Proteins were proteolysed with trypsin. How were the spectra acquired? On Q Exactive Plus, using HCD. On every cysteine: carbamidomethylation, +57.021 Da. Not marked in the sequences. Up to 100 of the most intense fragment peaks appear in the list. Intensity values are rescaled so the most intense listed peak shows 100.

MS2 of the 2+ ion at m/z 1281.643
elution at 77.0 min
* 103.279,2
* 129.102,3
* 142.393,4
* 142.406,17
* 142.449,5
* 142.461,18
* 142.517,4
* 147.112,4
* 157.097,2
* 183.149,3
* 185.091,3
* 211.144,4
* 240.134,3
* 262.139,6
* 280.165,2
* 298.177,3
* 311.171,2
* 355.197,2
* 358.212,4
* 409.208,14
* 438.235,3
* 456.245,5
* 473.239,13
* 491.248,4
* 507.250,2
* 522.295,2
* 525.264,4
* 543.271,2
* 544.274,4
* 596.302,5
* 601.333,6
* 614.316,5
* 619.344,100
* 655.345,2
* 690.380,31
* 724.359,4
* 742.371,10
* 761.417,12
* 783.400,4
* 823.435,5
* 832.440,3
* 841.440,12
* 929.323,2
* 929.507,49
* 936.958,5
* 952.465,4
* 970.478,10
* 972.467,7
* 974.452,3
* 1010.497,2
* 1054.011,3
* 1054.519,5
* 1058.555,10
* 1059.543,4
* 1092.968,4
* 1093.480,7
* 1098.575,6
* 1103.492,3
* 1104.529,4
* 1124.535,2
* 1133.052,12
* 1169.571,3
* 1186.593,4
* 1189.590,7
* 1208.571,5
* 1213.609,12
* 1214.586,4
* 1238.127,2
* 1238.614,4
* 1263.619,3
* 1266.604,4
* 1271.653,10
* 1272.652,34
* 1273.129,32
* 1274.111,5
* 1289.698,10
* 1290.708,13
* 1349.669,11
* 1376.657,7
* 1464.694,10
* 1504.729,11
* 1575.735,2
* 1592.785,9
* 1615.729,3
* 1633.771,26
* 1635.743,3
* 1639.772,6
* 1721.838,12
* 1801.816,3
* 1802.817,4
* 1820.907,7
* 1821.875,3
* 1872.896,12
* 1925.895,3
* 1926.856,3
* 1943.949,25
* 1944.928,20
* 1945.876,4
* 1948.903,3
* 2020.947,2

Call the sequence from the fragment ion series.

The uncharged mass of the precursor at m/z 1281.643 (2+) is 2561.271 Da.

y series, reading in from the C-terminus, initial value water plus a proton (19.018):
y1 147.112: +128.094 = K
y2 262.139: +115.027 = D
y3 409.208: +147.069 = F
y4 522.295: +113.087 = L/I
y5 619.344: +97.049 = P
y6 690.380: +71.036 = A
y7 761.417: +71.037 = A
y8 832.440: +71.023 = A
y9 929.507: +97.067 = P
y10 1058.555: +129.048 = E
y12 1349.669: +291.114 = a gap that fits Q + Y (order open)
y13 1464.694: +115.025 = D
y14 1592.785: +128.091 = K
y15 1721.838: +129.053 = E
y16 1820.907: +99.069 = V
Remainder from the last y ion to MH+: 741.37 = a stretch that the mass alone does not identify

b series read N-terminus first; origin at a proton (1.007):
b2 185.091: +184.084 = a gap that fits P + S (order open)
b3 298.177: +113.086 = L/I
b4 355.197: +57.020 = G
b5 456.245: +101.048 = T
b6 543.271: +87.026 = S
b7 614.316: +71.045 = A
b8 742.371: +128.055 = Q
b9 841.440: +99.069 = V
b10 970.478: +129.038 = E
b11 1098.575: +128.097 = K
b12 1213.609: +115.034 = D
b13 1376.657: +163.048 = Y
b14 1504.729: +128.072 = Q
b15 1633.771: +129.042 = E
b? 1872.896: +239.125 = a stretch that the mass alone does not identify
b? 1943.949: +71.053 = A

From these steps alone: <gap 184.084>LGTSAQVEKDYQEPAAAPLFDK. Read L as L or I.

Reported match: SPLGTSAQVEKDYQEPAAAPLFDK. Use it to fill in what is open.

SP accounts for the 184.084 gap (calc. 184.085).
Its calculated mass is 2561.265 Da, and the precursor gives 2561.271.

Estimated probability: 0.99
Ions assigned: 129.102 (y1-H2O+), 147.112 (y1+), 157.097 (a2+), 183.149 (internal-PL-CO), 185.091 (b2+), 211.144 (internal-PL), 240.134 (internal-PAA), 262.139 (y2+), 280.165 (b3-H2O+), 298.177 (b3+), 311.171 (internal-PAAA), 355.197 (b4+), 358.212 (internal-PLF), 409.208 (y3+), 438.235 (b5-H2O+), 456.245 (b5+), 473.239 (internal-PLFD), 522.295 (y4+), 525.264 (b6-H2O+), 543.271 (b6+), 596.302 (b7-H2O+), 601.333 (y5-H2O+), 614.316 (b7+), 619.344 (y5+), 690.380 (y6+), 724.359 (b8-H2O+), 742.371 (b8+), 761.417 (y7+), 823.435 (b9-H2O+), 832.440 (y8+), 841.440 (b9+), 929.507 (y9+), 936.958 (b18++), 952.465 (b10-H2O+), 970.478 (b10+), 972.467 (b19++), 1010.497 (y18++), 1054.011 (y19++), 1054.519 (y19++ iso1), 1058.555 (y10+), 1098.575 (b11+), 1104.529 (y20++), 1124.535 (y21-NH3++), 1133.052 (y21++), 1169.571 (y11-NH3+), 1186.593 (y11+), 1189.590 (y22++), 1208.571 (b23++), 1213.609 (b12+), 1238.127 (y23++), 1272.652 (precursor-H2O++), 1273.129 (precursor-NH3++), 1349.669 (y12+), 1376.657 (b13+), 1464.694 (y13+), 1504.729 (b14+), 1592.785 (y14+), 1615.729 (b15-H2O+), 1633.771 (b15+), 1721.838 (y15+), 1820.907 (y16+), 1872.896 (b18+), 1925.895 (b19-H2O+), 1943.949 (b19+)